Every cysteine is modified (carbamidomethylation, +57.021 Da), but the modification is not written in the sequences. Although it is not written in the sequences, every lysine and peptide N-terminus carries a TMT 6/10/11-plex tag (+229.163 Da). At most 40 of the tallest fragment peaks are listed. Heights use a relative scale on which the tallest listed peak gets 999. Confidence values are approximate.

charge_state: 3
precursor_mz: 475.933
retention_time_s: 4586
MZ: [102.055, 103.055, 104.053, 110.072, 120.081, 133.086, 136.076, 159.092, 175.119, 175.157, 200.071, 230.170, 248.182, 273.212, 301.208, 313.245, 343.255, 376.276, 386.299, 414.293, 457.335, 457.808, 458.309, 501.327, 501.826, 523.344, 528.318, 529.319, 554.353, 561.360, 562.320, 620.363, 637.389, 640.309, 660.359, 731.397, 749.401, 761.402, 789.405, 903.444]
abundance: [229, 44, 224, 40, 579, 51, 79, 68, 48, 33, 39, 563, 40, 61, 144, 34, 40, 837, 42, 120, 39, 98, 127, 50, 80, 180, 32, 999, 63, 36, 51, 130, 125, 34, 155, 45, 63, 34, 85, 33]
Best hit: ALDMENFK
Probability correct: 99%
Could also be: nothing close
Mods: only the fixed ones; Explained intensity: 81%; From protein: Inter-alpha-trypsin inhibitor heavy chain 2 (ITIH2, A0ABI7Y5K4); Residues: 159-166; Species: Felis catus; Neutral mass: 1424.777 Da; Order not fixed by the main ion series: none
Identified fragments:
y1	376.276
y2	523.344
y3	637.389
b1	301.208
b2	414.293
b3	529.319
b4	660.359
b5	789.405
b6	903.444
y3-NH3	620.363
y4-NH3	749.401
a1	273.212
a2	386.299
a3	501.327
a5	761.402
immonium E	102.055
immonium M	104.053
immonium F	120.081
whole tag	230.170

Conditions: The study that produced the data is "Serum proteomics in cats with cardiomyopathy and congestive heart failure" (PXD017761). Species: Felis catus. Sample details: material: serum. The proteins were cleaved with trypsin. Instrument for these spectra: Q Exactive.